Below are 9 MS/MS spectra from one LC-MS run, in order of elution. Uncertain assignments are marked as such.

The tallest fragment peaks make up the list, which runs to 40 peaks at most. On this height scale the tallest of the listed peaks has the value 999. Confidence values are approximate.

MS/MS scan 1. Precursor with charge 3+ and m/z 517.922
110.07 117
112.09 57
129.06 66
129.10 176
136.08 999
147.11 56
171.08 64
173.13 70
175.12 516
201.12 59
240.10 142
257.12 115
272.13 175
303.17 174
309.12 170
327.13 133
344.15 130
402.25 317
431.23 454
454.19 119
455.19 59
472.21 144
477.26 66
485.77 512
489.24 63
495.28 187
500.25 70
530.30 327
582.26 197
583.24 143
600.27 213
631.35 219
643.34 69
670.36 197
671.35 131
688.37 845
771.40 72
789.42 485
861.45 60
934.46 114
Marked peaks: y1 +R 175.12; y2 +Q 303.17; y3 +Q 431.23; y4 +V 530.30; y5 +T 631.35; y6 +G 688.37; y7 +T 789.42; b3 +QSQ 344.15; b4 +Q 472.21; b5 +Q 600.27; y6-18 670.36; y6-17 671.35; y7-18 771.40; b3-17 327.13; b4-17 455.19; b5-18 582.26; b5-17 583.24; int. TV-28 173.13; int. TV 201.12; int. QQ 257.12; Imm-R-17 112.09; Imm-Y 136.08
First choice: QSQQQYTGTVQQR (firm, 98%)
Modified residues: none; Bond coverage: 10 of 12; Source protein: Protein RCR1 (RCR1, P38212); Taxon: Saccharomyces cerevisiae

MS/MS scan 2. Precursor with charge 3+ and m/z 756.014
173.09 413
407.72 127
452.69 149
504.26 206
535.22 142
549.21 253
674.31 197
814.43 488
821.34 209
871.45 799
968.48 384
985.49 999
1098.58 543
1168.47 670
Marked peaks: y4 504.26; y7 +PNV 814.43; y7^2+ 407.72; y8 +G 871.45; y9 +N 985.49; y10 +L 1098.58; b2 +TA 173.09; b6 674.31; b7 +M(ox) 821.34; b9^2+ +M(ox)E 549.21; b10 +A 1168.47; y9-17 968.48
First choice: TASREEM(ox)M(ox)EALNGPNVDLEK (good, 90%)
Modified residues: oxidation on M7 and oxidation on M8; Bond coverage: 9 of 19; Source protein: ATP-dependent permease PDR12 (PDR12, Q02785); Taxon: Saccharomyces cerevisiae

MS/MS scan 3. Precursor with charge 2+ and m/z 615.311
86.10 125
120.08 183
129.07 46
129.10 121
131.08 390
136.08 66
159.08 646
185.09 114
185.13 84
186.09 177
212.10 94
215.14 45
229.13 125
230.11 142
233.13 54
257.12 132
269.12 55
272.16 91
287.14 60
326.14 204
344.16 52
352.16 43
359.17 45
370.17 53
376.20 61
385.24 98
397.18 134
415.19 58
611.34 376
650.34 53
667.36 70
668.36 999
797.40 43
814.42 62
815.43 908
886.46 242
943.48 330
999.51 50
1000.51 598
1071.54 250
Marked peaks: none made
First choice: not identified

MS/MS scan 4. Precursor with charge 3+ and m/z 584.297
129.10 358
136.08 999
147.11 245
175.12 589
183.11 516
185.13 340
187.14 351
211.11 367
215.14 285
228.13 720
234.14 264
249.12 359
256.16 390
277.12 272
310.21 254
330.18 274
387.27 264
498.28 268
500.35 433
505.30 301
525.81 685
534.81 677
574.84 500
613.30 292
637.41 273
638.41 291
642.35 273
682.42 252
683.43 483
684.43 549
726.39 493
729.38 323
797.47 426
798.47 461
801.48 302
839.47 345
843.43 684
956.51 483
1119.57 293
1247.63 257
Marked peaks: y1 +K 147.11; y2 +S 234.14; y5 +GTL 505.30; y6 +H 642.35; y7 +S 729.38; y8 +N 843.43; y9 +I 956.51; y10 +Y 1119.57; y12 +GA 1247.63; b2 +LN 228.13; y1-18 129.10; b2-17 211.11; Imm-Y 136.08
First choice: LNFEGAYINSHGTLSK (firm, 99%)
Modified residues: none; Bond coverage: 10 of 15; Source protein: Probable transporter AQR1 (AQR1, P53943); Taxon: Saccharomyces cerevisiae

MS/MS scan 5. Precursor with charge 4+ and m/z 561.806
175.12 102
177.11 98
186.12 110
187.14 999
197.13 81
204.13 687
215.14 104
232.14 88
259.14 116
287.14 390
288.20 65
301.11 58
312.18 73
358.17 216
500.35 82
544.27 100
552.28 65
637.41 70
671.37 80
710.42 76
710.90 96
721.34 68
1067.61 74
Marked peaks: none made
First choice: no reliable match

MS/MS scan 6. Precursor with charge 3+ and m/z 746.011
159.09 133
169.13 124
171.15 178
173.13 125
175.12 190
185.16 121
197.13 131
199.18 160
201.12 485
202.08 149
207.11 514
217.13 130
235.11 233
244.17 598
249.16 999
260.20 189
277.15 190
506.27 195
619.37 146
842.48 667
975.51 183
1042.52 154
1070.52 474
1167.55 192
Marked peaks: none made
First choice: no reliable match

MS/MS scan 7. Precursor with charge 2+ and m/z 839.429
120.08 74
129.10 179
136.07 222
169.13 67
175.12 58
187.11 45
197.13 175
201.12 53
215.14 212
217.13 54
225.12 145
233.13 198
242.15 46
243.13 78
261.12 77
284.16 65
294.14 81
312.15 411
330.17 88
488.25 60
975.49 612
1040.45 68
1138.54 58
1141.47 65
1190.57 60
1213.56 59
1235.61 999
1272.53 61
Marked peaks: none made
First choice: no reliable match

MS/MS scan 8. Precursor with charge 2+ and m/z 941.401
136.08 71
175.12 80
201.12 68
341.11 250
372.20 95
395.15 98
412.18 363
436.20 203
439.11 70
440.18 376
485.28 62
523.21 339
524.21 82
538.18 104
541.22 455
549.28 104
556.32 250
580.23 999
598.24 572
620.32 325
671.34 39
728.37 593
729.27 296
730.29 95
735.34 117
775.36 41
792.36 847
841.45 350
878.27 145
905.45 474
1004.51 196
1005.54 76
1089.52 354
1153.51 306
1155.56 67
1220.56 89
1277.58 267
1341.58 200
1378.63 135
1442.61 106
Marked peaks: y1 +R 175.12; y3 +NM(ox) 436.20; y4 +L 549.28; y5 +A 620.32; y6 +D 735.34; y7 +G 792.36; y8 +I 905.45; y9 +V 1004.51; y10 +C(mmts) 1153.51; y12 +GM 1341.58; y13 +T 1442.61; b3 +(pyro)-QND 341.11; b4 +V 440.18; b5 +T 541.22; b6 +G 598.24; y3-64 372.20; y4-64 485.28; y5-64 556.32; y6-64 671.34; y7-64 728.37; y8-64 841.45; y10-64 1089.52; y11-64 1220.56; y12-64 1277.58; y13-64 1378.63; b5-18 523.21; b6-18 580.23; a4 412.18; int. VT 201.12; int. TGMC(mmts) 439.11
First choice: (pyro)-QNDVTGMC(mmts)VIGDALNM(ox)R (firm, 99%)
Modified residues: cyclisation to pyroglutamate on the N-terminus, methylthio (MMTS) blocking on C8 and oxidation on M16; Bond coverage: 13 of 16; Source protein: Squalene epoxidase ERG1 (ERG1, P32476); Taxon: Saccharomyces cerevisiae

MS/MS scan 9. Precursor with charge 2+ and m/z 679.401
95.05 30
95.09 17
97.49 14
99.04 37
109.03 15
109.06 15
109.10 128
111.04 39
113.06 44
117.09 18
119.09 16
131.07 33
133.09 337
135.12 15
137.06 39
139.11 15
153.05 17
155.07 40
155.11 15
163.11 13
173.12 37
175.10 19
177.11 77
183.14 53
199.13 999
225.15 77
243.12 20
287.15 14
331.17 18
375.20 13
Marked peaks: none made
First choice: unassigned

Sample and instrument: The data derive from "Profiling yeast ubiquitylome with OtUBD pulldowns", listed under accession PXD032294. The sample material stems from Saccharomyces cerevisiae. The study tests an affinity resin built from a high-affinity ubiquitin-binding domain (OtUBD) for enriching ubiquitylated proteins from budding yeast lysates. One experiment compares OtUBD resin with a control resin under native and denaturing lysis. A second compares OtUBD-enriched ubiquitylomes of wild-type yeast with E3 ligase deletion strains (bre1Δ, pib1Δ) by label-free quantitation. Proteolysis: trypsin. MS used: Q Exactive.